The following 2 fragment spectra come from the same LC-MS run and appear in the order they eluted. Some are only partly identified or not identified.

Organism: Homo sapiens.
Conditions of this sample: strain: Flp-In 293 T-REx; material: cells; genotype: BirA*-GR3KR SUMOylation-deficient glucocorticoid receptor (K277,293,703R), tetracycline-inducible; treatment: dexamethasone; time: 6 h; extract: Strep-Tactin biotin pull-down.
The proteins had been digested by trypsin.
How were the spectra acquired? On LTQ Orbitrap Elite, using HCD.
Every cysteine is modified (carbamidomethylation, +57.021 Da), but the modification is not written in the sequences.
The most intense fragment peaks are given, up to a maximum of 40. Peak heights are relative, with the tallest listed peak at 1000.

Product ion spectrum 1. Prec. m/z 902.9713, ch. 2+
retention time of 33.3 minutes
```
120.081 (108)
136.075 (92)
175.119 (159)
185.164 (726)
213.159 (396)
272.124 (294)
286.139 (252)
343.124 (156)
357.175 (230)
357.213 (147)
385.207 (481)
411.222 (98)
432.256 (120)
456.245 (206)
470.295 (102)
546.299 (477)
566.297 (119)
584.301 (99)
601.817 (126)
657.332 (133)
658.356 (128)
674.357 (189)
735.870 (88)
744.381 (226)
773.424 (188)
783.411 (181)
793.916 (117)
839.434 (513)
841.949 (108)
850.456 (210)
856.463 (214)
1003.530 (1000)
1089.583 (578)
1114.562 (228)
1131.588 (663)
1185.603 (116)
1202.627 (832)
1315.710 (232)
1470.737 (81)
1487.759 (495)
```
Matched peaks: -
Top hit: unknown

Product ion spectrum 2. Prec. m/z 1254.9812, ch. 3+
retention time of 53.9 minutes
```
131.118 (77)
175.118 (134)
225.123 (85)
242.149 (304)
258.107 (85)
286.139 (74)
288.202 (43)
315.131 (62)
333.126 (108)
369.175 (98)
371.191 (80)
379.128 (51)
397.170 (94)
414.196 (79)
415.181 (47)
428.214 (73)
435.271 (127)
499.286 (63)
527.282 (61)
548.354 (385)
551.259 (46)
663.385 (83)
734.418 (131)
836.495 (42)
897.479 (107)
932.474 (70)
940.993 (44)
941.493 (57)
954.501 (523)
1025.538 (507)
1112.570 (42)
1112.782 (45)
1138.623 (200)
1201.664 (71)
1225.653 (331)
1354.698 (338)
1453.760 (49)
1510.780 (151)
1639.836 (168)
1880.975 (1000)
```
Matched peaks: 175.118 is y1, 286.139 is int. DAV, 932.474 is b19-NH3^2+, 940.993 is b19^2+, 941.493 is b19^2+ isotope, 1453.760 is y27^2+, 1880.975 is b19
Top hit: NLSPGAVESDVRGITGVDLFGTTDAVVKHVLEGHDR as its M+2 isotope (prob. 55%); else none of these (prob. 45%)